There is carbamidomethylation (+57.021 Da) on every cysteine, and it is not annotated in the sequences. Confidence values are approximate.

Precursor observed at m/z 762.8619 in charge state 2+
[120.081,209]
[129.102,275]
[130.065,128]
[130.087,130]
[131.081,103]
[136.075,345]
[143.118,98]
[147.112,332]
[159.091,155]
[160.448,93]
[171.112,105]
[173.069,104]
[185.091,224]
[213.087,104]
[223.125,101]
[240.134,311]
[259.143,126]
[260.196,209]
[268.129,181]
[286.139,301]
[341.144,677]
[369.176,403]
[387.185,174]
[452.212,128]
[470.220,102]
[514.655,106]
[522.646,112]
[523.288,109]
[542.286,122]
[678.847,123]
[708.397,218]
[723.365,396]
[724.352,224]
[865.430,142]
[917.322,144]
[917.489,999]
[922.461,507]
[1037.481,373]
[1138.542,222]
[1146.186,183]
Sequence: (+27.99)-VGTTTDAQGNYEIK
Probability correct: 85%
Modifications: formylation on the N-terminus
Precursor mass error: -0.7 ppm
Organism: Flavobacterium johnsoniae
Order not shown by the fragments: V1-G2, A7-Q8, G9-E12
Interpreted peaks: 129.102 is y1-H2O, 130.087 is y1-NH3, 136.075 is Y immonium, 147.112 is y1, 185.091 is b2, 260.196 is y2, 268.129 is b3-H2O, 286.139 is b3, 369.176 is b4-H2O, 387.185 is b4, 470.220 is b5-H2O, 723.365 is y6, 922.461 is y8, 1037.481 is y9, 1138.542 is y10

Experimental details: Organism of origin: Flavobacterium johnsoniae. Conditions of this sample: strain: CJ1827 (streptomycin-resistant derivative of ATCC 17061); material: cell lysate; medium: Casitone Yeast Extract (CYE); extract: anti-GFP co-immunoprecipitation after DSSO cross-linking. Proteins were cut into peptides with trypsin. The mass spectrometer used for acquisition was Q Exactive Plus. Fragment m/z values are singly charged equivalents where a charge could be assigned, and as recorded otherwise.